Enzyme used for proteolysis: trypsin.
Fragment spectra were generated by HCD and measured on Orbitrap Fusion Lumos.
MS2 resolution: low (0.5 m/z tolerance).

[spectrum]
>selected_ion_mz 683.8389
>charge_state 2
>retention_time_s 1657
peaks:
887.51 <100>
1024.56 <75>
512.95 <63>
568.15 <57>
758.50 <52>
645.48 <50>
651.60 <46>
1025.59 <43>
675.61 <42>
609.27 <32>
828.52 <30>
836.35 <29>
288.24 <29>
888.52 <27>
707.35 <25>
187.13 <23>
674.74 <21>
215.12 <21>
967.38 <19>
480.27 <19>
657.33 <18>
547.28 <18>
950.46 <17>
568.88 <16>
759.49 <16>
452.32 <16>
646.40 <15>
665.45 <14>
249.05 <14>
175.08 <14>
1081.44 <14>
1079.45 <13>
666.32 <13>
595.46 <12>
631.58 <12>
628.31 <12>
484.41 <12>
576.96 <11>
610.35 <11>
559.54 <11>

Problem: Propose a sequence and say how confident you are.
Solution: DVQHEINNEIR
Confidence: firm

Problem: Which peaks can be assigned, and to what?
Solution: y1 175.08 | a2 187.13 | b2 215.12 | y2 288.24 | a4 452.32 | b4 480.27 | y8^2+ 512.95 | y9^2+ 576.96 | b5 609.27 | b5 isotope 610.35 | y5-NH3 628.31 | y5 645.48 | y5 isotope 646.40 | p-H2O^2+ 674.74 | y6 758.50 | y6 isotope 759.49 | b7 836.35 | y7 887.51 | y7 isotope 888.52 | b8 950.46 | y8 1024.56 | y8 isotope 1025.59 | b9 1079.45

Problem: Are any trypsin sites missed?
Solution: No.

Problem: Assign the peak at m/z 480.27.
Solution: That peak, m/z 480.27, is b4: the first 4 residues (DVQH), charge 1+.

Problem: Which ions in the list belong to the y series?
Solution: y1, y2, y5, y6, y7, y8 and y9.

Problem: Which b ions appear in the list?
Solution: b2, b4, b5, b7, b8 and b9.